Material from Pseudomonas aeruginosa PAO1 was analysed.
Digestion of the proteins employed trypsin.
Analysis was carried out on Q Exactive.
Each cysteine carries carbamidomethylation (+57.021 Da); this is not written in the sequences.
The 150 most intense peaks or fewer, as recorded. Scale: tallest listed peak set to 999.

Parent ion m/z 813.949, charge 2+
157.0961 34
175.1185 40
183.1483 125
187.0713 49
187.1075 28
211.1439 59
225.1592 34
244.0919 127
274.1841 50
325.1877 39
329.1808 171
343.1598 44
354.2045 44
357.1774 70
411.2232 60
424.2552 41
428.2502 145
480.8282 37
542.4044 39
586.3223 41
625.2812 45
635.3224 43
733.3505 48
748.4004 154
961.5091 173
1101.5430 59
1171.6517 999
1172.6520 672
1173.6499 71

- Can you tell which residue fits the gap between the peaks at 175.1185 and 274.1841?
  Gap: 99.0656 | Match: valine (V) | Residue mass: 99.0684

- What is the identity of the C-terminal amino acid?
  Arginine [R].

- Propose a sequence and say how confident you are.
  VGEGLPINVIMTEVR (high)

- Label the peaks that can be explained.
    157.0961 b2
  175.1185 y1
  183.1483 int LP-CO
  187.0713 int GE
  211.1439 int LP
  244.0919 int GEG
  274.1841 y2
  325.1877 int PIN
  343.1598 b4
  357.1774 int GEGL
  424.2552 int PINV
  586.3223 y10^2
  635.3224 y5
  748.4004 y6
  961.5091 y8
  1171.6517 y10
  1172.6520 y10 iso1
  1173.6499 y10 iso2

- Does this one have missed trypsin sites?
  None were missed.

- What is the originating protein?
  UspA domain-containing protein (PA4352, Q9HW49), residues 227 to 241.

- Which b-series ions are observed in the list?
  b2 and b4.

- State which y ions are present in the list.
  y1, y2, y5, y6, y8 and y10.